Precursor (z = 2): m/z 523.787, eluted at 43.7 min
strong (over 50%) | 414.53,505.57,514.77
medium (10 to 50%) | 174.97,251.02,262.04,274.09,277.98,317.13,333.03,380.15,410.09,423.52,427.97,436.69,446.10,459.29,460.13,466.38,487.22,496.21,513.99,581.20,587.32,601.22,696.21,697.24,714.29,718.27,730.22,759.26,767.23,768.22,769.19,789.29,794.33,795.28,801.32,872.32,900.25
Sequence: SSASLNNVVR - 99%
Modified residues: none
Share of listed intensity explained: 33%
Bonds covered: 6 of 9
Source protein: Flagellar P-ring protein (flgI, P58203)
Residues: 324-333
Species: Escherichia coli
Ion assignments: 174.97: b2 or y1 | 274.09: y2 | 333.03: b4 | 436.69: y8++ | 446.10: b5 | 487.22: y4 | 514.77: precursor-H2O++ | 601.22: y5 | 697.24: y6-NH3 | 714.29: y6 | 801.32: y7 | 872.32: b9 or y8

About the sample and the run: Sampled organism(s): Escherichia coli. The study compares the proteome of Escherichia coli in exponential growth in LB with cells that were suddenly shifted to carbon-free M9 salts for 4 hours. Each condition has two biological replicates, analysed label-free. Sample details: material: cells. Cleaved with trypsin. Spectra were acquired by CID fragmentation; the instrument was LTQ Orbitrap Elite. The fragment scans are low resolution (about ±0.5 m/z).